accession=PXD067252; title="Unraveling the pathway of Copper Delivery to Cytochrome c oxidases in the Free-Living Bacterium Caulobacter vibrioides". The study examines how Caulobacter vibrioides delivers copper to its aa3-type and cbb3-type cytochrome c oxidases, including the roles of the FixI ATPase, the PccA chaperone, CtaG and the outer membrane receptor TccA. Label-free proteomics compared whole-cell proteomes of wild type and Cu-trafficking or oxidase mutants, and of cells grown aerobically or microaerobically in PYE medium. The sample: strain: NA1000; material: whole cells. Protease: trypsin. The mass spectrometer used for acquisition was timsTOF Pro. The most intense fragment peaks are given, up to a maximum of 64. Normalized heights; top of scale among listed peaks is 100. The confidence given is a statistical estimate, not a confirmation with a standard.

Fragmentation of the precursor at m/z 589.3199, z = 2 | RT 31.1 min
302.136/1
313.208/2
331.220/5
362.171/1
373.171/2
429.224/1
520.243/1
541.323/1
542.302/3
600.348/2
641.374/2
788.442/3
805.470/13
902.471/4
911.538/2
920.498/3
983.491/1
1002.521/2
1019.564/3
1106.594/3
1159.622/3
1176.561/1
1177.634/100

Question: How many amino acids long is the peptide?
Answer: 10 residues long.

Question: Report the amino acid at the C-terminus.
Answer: Residue: arginine (R).

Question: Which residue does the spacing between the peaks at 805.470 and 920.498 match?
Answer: They sit 115.028 apart, and that matches aspartate (D) (residue mass 115.027).

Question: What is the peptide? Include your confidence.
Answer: ASVDFVLDRR, 0.99

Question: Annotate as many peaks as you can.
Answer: SVD internal 302.136 | y2-H2O 313.208 | y2 331.220 | VDF internal 362.171 | b4 373.171 | y3-NH3 429.224 | b5 520.243 | y4-H2O 541.323 | y4-NH3 542.302 | y5-NH3 641.374 | y6-NH3 788.442 | y6 805.470 | y7 920.498 | y8 1019.564 | y9 1106.594 | precursor 1177.634

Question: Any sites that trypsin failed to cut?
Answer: The sequence shows 1: after R9.